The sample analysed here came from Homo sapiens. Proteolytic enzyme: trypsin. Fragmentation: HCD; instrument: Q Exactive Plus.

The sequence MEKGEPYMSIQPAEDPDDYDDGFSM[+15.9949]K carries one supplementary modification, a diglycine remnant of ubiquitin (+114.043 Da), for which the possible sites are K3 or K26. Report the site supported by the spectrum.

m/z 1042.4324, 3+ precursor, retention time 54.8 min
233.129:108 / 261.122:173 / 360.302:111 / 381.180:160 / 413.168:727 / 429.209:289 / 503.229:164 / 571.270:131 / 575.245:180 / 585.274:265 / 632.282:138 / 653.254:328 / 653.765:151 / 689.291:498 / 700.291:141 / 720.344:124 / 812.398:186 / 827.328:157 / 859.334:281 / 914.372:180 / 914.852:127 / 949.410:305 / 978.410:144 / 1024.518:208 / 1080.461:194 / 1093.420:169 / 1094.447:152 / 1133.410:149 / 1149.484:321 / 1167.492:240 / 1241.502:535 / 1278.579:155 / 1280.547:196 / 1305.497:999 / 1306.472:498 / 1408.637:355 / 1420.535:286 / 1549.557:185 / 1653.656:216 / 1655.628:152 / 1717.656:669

The site is K3: MEK[+114.0429]GEPYMSIQPAEDPDDYDDGFSM[+15.9949]K. b(5) at 689.291, y(11) at 1305.497 and y(15) at 1717.656 will fit K3 but will not fit K26.

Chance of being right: 0.99
Fragment ions: y(11) 1305.497, int. PAED 413.168, y(15) 1717.656, y(11)-CH4SO 1241.502, b(5) 689.291, b(11) 1408.637, y(11)++ 653.254, b(9)-H2O 1149.484, b(7) 949.410, int. EK[+114.0429]G 429.209, y(12) 1420.535, y(15)++ 859.334, y(5) 585.274, b(9) 1167.492, y(15)-CH4SO 1653.656, b(10) 1280.547, b(8) 1080.461, y(13) 1549.557, b(9)-H2O++ 575.245, y(16)-H2O++ 914.372, int. PY 261.122, y(9) 1093.420, b(3) 503.229, y(3) 381.180, y(15)-CH4SO++ 827.328, y(6) 700.291, b(10)-NH3++ 632.282, y(16)-NH3++ 914.852, int. PYMSIQ 720.344, int. PY-CO 233.129